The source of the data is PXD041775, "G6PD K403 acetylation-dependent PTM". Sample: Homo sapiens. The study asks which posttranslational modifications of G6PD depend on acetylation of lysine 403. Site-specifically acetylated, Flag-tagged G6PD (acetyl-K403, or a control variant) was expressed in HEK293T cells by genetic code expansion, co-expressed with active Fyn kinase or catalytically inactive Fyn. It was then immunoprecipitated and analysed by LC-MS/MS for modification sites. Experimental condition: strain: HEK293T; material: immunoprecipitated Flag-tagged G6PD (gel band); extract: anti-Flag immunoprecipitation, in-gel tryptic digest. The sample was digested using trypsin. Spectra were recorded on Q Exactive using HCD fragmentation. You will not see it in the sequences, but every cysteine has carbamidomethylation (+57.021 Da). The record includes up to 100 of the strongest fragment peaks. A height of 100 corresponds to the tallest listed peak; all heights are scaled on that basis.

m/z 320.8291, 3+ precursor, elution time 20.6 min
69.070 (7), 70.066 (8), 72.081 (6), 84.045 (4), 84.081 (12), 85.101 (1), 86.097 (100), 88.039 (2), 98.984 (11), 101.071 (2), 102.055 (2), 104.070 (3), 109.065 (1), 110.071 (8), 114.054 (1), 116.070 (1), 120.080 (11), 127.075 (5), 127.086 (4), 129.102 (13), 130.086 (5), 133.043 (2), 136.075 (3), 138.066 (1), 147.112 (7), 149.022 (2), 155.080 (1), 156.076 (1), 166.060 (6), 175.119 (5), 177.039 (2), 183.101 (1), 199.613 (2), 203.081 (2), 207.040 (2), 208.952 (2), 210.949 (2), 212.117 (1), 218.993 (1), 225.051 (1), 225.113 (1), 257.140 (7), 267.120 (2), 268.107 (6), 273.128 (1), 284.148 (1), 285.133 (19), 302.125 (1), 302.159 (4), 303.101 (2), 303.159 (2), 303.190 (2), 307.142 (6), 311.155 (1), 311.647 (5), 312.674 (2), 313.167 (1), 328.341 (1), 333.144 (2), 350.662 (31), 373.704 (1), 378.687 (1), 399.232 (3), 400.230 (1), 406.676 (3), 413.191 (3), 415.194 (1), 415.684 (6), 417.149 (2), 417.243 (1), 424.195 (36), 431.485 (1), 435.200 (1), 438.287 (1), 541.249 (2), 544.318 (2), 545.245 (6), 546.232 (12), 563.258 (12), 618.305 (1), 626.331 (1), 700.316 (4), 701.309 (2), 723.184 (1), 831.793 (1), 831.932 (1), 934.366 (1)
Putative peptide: IFHQQCK (0.99)
Precursor mass error: +0.8 ppm; Explained intensity: 67%; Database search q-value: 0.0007; From protein: Glucose-6-phosphate 1-dehydrogenase (G6PD, P11413); Position in protein: 380-386; Species: Homo sapiens; Neutral mass: 959.465 Da; Order not fixed by the main ion series: none
Labelled peaks: 86.097 is imm. L/I | 424.195 is y6²⁺ | 350.662 is y5²⁺ | 285.133 is int FH | 129.102 is y1-H2O | 563.258 is y4 | 84.081 is imm. K-NH3 | 546.232 is y4-NH3 | 120.080 is imm. F | 110.071 is imm. H | 147.112 is y1 | 257.140 is int FH-CO | 415.684 is y6-NH3²⁺ | 307.142 is y2 | 545.245 is y4-H2O | 130.086 is y1-NH3 | 84.045 is imm. Q-NH3 | 700.316 is y5 | 413.191 is int FHQ | 133.043 is imm. C(cam) | 199.613 is b3²⁺ | 541.249 is int FHQQ | 101.071 is imm. Q | 435.200 is y3